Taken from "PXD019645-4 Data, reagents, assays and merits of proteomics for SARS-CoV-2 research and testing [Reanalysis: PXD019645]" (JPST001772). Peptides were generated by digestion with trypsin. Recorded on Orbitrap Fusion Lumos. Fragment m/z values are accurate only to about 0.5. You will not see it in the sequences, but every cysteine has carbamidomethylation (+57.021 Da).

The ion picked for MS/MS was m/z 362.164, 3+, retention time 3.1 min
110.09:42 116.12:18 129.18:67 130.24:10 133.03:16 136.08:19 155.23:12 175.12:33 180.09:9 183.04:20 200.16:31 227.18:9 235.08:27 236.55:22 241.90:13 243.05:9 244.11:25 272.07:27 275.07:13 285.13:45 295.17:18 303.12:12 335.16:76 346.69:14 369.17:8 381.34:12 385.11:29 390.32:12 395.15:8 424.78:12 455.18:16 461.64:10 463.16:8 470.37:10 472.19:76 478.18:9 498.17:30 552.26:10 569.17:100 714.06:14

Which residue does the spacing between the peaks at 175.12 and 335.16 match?
It works out to 160.04, which fits cysteine (C) with carbamidomethylation (residue mass 160.03).

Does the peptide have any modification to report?
No, nothing to report.

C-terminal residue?
Residue: arginine (R).

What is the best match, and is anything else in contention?
QCNLPHCR, 99%

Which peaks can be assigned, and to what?
ion	m/z
Imm-H	110.09
y1	175.12
b2-NH3	272.07
y4 2+	285.13
y2	335.16
b3-H2O	385.11
y3-NH3	455.18
y3	472.19
y4	569.17

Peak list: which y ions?
y1, y2, y3 and y4.

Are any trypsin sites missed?
No site was missed.

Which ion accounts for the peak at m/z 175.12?
The peak at m/z 175.12 is assigned to y1, which represents the last residue (R), charge 1+.